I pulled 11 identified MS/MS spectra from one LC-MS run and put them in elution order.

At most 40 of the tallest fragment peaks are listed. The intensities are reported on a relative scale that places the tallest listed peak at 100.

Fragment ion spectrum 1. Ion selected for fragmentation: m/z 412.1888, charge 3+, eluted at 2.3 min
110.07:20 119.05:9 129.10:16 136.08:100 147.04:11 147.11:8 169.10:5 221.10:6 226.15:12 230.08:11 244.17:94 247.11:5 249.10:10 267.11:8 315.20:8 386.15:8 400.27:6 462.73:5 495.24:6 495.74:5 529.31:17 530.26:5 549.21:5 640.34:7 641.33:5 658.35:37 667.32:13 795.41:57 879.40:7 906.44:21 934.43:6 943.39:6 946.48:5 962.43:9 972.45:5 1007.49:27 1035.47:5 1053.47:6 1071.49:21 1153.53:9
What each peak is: y1 at 147.11; y2 at 244.17; y3 at 400.27; y4 at 529.31; y5 at 658.35; y6 at 795.41; y7 2+ at 462.73; y8 at 1071.49; y1-H2O at 129.10; y2-H2O at 226.15; y5-H2O at 640.34; y7-H2O at 906.44; y8-CH4SO at 1007.49; y8-H2O at 1053.47; b2-CH4SO at 247.11; internal EH-H2O at 249.10; internal EH at 267.11; imm(H) at 110.07; imm(Y) at 136.08
Leading candidate: YM(ox)EHEERPK
Confidence: 99%
Other possibilities: none

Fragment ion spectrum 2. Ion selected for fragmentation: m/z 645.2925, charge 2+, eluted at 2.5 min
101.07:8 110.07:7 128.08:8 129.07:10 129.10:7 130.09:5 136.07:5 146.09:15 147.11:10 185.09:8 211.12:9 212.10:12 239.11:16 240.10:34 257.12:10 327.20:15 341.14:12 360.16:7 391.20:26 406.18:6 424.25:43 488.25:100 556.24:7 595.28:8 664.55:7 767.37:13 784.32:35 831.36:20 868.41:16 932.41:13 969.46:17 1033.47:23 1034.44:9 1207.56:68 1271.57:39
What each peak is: y1 at 147.11; y3 at 391.20; y4 at 488.25; y7 at 831.36; y8 at 932.41; y9 at 1033.47; b2 at 257.12; y1-H2O at 129.10; y1-NH3 at 130.09; y3-CH4SO at 327.20; y4-CH4SO at 424.25; y7-CH4SO at 767.37; y8-CH4SO at 868.41; y9-CH4SO at 969.46; b2-H2O at 239.11; b2-NH3 at 240.10; b3-NH3 at 341.14; b5-H2O at 556.24; b7-H2O at 784.32; a1 at 101.07; internal NP at 212.10
Leading candidate: QQTTDNNPPM(ox)K
Confidence: 99%
Other possibilities: none

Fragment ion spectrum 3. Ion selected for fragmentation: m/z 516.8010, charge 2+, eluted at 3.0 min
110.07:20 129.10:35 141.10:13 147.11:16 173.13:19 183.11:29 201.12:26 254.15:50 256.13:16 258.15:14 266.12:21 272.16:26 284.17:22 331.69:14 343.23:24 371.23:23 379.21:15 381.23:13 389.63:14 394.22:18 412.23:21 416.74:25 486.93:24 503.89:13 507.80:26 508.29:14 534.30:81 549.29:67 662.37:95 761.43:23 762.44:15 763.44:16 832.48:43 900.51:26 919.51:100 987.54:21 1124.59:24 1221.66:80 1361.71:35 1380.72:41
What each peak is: y1 at 147.11; y2 at 284.17; y3 at 412.23; y4 at 549.29; y5 at 662.37; y5 2+ at 331.69; y6 at 761.43; y7 at 832.48; y7 2+ at 416.74; y8 at 919.51; b2 at 201.12; b3 at 272.16; b4 at 371.23; y1-H2O at 129.10; y3-H2O at 394.22; b2-H2O at 183.11; b3-H2O at 254.15; a2 at 173.13; a4 at 343.23; p-H2O 2+ at 507.80; p-NH3 2+ at 508.29; internal SAV at 258.15; internal HQ at 266.12; internal LHQ at 379.21; imm(H) at 110.07
Leading candidate: LSAVLHQHK
Confidence: 99%
Other possibilities: none

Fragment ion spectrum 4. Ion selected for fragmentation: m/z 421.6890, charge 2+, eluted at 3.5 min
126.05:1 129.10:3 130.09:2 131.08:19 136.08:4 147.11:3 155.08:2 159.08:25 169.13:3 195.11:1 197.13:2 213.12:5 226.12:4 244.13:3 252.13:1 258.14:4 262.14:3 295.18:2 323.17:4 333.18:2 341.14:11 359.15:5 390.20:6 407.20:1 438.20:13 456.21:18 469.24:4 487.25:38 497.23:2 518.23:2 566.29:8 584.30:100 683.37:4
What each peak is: y1 at 147.11; y3 at 407.20; y1-H2O at 129.10; y1-NH3 at 130.09; y2-H2O at 258.14; y4-NH3 at 518.23; y5-NH3 2+ at 341.14; imm(Y) at 136.08
Leading candidate: SGYQMEK
Confidence: 85%
Other possibilities: none

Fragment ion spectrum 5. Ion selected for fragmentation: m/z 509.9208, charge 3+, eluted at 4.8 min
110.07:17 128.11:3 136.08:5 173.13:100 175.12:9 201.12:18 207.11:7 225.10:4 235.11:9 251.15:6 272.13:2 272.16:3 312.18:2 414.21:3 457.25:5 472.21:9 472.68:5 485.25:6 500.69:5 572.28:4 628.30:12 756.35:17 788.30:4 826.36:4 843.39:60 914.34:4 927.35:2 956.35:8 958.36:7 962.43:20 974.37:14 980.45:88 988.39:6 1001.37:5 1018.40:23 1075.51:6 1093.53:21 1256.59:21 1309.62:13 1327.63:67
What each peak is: y1 at 175.12; y2 at 312.18; y3 at 472.21; y5 at 628.30; y6 at 756.35; y7 at 843.39; y8 at 980.45; y9 at 1093.53; y10 at 1256.59; y11 at 1327.63; b2 at 201.12; b3 at 272.16; y7-NH3 at 826.36; y8-H2O at 962.43; y9-H2O at 1075.51; y11-H2O at 1309.62; a2 at 173.13; internal AY-CO at 207.11; internal HS at 225.10; internal AY at 235.11; internal IH at 251.15; internal YIH at 414.21; internal AYIH at 485.25; imm(H) at 110.07; imm(Y) at 136.08
Leading candidate: SLAYIHSQGVC(cam)HR
Confidence: 99%
Other possibilities: none

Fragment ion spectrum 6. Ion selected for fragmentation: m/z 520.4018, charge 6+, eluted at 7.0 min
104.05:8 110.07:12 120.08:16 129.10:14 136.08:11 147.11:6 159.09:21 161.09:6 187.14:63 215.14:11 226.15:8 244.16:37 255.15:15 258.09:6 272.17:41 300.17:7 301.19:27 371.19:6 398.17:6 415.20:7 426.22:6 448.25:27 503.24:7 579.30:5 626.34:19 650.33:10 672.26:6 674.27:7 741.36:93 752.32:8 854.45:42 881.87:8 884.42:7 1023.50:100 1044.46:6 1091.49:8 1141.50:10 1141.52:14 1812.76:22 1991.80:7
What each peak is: y1 at 147.11; y2 at 244.16; y3 at 301.19; y4 at 448.25; y5 at 579.30; y6 at 650.33; y8 at 884.42; y9 at 1044.46; y10 at 1141.52; y15 at 1812.76; b2 at 215.14; y1-H2O at 129.10; y2-H2O at 226.15; a2 at 187.14; imm(M) at 104.05; imm(H) at 110.07; imm(F) at 120.08; imm(Y) at 136.08
Leading candidate: TLTSGGHAEHEGKPYC(cam)NHPC(cam)YAAMFGPK
Confidence: 90%
Other possibilities: none

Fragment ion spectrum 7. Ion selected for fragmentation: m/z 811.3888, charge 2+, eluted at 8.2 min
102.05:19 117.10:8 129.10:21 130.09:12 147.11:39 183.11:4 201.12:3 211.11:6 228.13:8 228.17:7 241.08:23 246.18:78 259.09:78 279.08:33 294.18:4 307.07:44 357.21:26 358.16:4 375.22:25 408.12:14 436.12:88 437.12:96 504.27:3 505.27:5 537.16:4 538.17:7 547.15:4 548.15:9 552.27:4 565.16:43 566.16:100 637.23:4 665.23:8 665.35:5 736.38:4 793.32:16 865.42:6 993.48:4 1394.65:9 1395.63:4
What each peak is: y1 at 147.11; y2 at 294.18; y4 at 552.27; y5 at 665.35; y6 at 736.38; y7 at 865.42; y8 at 993.48; y12 at 1394.65; b2 at 228.13; y1-H2O at 129.10; y1-NH3 at 130.09; b2-NH3 at 211.11; imm(E) at 102.05
Leading candidate: VQSEGQQEALEEFK
Confidence: 90%
Other possibilities: none

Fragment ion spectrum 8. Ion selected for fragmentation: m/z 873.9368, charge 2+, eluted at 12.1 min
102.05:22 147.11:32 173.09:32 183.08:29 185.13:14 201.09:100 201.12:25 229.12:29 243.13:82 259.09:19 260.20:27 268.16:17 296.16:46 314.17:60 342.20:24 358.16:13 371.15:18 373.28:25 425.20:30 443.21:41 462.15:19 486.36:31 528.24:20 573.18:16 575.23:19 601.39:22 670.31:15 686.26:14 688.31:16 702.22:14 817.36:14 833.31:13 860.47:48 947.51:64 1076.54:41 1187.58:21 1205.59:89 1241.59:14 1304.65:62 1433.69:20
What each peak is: y1 at 147.11; y2 at 260.20; y3 at 373.28; y4 at 486.36; y5 at 601.39; y8 at 860.47; y9 at 947.51; y10 at 1076.54; y11 at 1205.59; y12 at 1304.65; y13 at 1433.69; b2 at 201.09; b3 at 314.17; b4 at 443.21; y11-H2O at 1187.58; b2-H2O at 183.08; b3-H2O at 296.16; b4-H2O at 425.20; a1 at 102.05; a2 at 173.09; internal AL at 185.13; internal EV-CO at 201.12; internal EV at 229.12; internal LE at 243.13; internal EE at 259.09; internal LEV at 342.20; internal EVE at 358.16
Leading candidate: EALEVEESGSDDLLIK
Confidence: 99%
Other possibilities: none

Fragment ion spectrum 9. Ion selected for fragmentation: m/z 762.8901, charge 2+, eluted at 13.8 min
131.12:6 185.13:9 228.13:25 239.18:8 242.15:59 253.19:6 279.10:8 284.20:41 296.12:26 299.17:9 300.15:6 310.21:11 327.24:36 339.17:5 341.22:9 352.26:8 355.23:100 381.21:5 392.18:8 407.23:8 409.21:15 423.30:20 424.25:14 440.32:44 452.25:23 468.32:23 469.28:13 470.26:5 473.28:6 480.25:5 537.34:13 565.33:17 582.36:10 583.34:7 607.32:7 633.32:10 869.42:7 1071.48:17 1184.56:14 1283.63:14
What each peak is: y5 at 607.32; y7 at 869.42; y9 at 1071.48; y10 at 1184.56; y11 at 1283.63; b2 at 242.15; b3 at 341.22
Leading candidate: LQVISDFDMTLSR
Confidence: 90%
Other possibilities: none

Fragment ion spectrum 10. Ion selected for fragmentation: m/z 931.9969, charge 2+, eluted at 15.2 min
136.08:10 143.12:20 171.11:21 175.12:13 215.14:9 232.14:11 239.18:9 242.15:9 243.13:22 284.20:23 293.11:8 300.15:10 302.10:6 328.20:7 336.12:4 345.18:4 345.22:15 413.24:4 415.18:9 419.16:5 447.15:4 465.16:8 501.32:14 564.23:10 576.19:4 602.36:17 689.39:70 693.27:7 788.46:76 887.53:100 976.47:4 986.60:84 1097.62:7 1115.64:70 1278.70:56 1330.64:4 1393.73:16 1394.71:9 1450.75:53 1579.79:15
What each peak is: y1 at 175.12; y2 at 232.14; y3 at 345.22; y5 at 501.32; y6 at 602.36; y7 at 689.39; y8 at 788.46; y9 at 887.53; y10 at 986.60; y11 at 1115.64; y12 at 1278.70; y13 at 1393.73; y14 at 1450.75; y15 at 1579.79; b2 at 171.11; b3 at 284.20; b4 at 413.24; b9 at 976.47; y3-NH3 at 328.20; y11-H2O at 1097.62; a2 at 143.12; internal LE-CO at 215.14; internal LE at 243.13; internal YE at 293.11; internal LEG at 300.15; internal EGD at 302.10; internal GDY at 336.12; internal VSTG at 345.18; internal LEGD at 415.18; internal EGDY at 465.16; imm(Y) at 136.08
Leading candidate: GLLEGDYEVVVSTGVLGR
Confidence: 99%
Other possibilities: none

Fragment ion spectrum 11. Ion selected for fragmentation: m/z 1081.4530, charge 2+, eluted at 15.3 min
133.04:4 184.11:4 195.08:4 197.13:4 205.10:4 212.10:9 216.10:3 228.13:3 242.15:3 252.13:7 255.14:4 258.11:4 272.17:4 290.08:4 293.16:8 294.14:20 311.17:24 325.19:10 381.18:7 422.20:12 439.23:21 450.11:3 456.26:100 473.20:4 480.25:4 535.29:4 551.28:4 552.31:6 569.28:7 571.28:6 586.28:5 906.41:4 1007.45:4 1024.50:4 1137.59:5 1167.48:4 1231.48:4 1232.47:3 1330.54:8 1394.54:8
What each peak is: y2 at 294.14; y3 at 381.18; y4 at 480.25; y5 at 551.28; a2 at 205.10; imm(C(cam)) at 133.04
Leading candidate: TMC(cam)EC(cam)YDYLFDIAVSM(ox)K
Confidence: 90%
Other possibilities: none

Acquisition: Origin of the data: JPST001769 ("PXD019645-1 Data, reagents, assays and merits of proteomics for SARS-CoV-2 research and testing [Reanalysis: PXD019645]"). The data also served to build spectral libraries for DIA and PRM assays of SARS-CoV-2 proteins. Digestion was done with trypsin. MS used: Orbitrap Fusion Lumos.